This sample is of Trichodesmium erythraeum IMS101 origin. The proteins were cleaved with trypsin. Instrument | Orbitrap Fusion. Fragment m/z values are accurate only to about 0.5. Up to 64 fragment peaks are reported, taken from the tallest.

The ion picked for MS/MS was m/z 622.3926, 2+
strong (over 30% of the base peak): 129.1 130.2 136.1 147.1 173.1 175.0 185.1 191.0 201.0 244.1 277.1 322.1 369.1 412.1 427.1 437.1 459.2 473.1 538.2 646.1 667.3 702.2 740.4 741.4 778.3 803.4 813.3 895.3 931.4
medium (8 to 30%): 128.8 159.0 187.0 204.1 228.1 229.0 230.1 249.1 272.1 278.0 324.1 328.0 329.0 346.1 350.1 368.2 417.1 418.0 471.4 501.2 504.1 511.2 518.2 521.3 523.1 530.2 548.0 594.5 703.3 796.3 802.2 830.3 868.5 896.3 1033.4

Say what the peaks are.
129.1 is y1-H2O, 136.1 is imm Y, 147.1 is y1, 249.1 is a2, 277.1 is b2, 322.1 is y6++, 346.1 is y3, 417.1 is y4, 504.1 is b4, 530.2 is y5, 740.4 is y7, 741.4 is y7 13C, 868.5 is y8

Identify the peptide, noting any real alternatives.
IYVKPILAAQK
Estimated probability: 98%
Not ruled out: nothing close